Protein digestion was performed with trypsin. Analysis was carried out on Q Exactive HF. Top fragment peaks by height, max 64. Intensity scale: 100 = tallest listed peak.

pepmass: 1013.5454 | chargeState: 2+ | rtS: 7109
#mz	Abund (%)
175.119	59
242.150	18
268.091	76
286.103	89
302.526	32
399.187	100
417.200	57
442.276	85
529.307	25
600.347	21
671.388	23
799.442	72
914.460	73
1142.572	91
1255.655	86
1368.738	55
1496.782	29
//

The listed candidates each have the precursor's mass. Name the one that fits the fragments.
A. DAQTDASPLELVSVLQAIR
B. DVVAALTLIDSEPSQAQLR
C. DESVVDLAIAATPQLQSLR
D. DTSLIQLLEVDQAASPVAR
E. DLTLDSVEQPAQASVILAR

Pick D, DTSLIQLLEVDQAASPVAR. Per candidate, the matched b and y ions number 1 for A, 2 for B, 1 for C, 12 for D and 1 for E.

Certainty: 99%
Ion assignments:
b4-H2O	399.19
y11	1142.57
b3-H2O	286.10
y12	1255.66
y4	442.28
y9	914.46
y8	799.44
y1	175.12
b4	417.20
y13	1368.74
y14	1496.78
y5	529.31
y7	671.39
y6	600.35
internal IQ	242.15